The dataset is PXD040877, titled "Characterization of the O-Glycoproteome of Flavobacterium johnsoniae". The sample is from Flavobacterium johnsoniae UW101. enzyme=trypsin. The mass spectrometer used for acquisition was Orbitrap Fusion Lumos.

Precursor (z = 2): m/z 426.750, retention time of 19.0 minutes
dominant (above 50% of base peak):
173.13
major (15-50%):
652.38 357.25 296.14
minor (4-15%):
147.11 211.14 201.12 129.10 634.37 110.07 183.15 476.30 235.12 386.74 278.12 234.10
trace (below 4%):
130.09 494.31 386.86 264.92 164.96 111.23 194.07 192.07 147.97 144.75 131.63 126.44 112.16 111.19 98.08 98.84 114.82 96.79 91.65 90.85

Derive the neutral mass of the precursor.
851.485 Da, obtained as 2 × (m/z − 1.00728).

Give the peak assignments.
- 147.11: y1 +K
- 357.25: y3 +PI
- 494.31: y4 +H
- 652.38: y6 +GT
- 201.12: b2 +SL
- 129.10: y1-H2O
- 130.09: y1-NH3
- 476.30: y4-H2O
- 634.37: y6-H2O
- 173.13: a2
- 183.15: internal PI-CO
- 211.14: internal PI
- 235.12: internal HP
- 278.12: internal GTH-H2O
- 296.14: internal GTH
- 110.07: imm. H

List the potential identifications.
SLGTHPIK
How sure: fairly high

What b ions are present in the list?
b2.

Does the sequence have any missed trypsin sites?
No.

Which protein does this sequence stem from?
Aminopeptidase N (Fjoh_1348, A5FK89), residues 384 to 391.

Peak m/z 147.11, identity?
m/z 147.11 corresponds to y1, i.e. the last residue (K), charge 1+.